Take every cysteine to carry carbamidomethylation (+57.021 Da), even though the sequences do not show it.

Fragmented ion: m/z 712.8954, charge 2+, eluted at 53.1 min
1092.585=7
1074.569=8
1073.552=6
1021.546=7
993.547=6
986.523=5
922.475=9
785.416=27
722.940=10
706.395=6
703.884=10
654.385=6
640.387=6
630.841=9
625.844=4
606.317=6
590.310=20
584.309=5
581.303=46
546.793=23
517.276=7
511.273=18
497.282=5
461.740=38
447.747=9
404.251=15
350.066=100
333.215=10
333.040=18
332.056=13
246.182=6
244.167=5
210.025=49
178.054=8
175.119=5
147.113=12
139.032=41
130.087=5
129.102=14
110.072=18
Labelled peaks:
| m/z | ion |
|---|---|
| 147.113 | y1 +K |
| 246.182 | y2 +V |
| 333.215 | y3 +S |
| 404.251 | y4 +A |
| 640.387 | y6 +HV |
| 785.416 | b7 |
| 922.475 | b8 +H |
| 461.740 | b8(2+) |
| 1021.546 | b9 +V |
| 511.273 | b9(2+) |
| 1092.585 | b10 +A |
| 546.793 | b10(2+) |
| 590.310 | b11(2+) +S |
| 129.102 | y1-H2O |
| 130.087 | y1-NH3 |
| 625.844 | y12-H2O(2+) |
| 1074.569 | b10-H2O |
| 581.303 | b11-H2O(2+) |
| 630.841 | b12-H2O(2+) |
| 993.547 | a9 |
| 703.884 | prec-H2O(2+) |
| 110.072 | imm. H |
Candidate peptides:
1) RLAISEDHVASVK: very high, 99%
Mods: none | Cleavages seen: 6 of 12 | Source protein: Echinoderm microtubule-associated protein-like 4 (Eml4, Q3UMY5) | Protein's organism: Mus musculus

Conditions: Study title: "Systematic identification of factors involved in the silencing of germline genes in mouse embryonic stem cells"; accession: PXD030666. The sample was taken from Mus musculus. Experimental condition: material: embryonic stem cells; genotype: Usp7 knockout; treatment: anti-USP7 immunoprecipitation; extract: USP7 immunoprecipitate. Proteolysis: trypsin. MS used: Q Exactive Plus.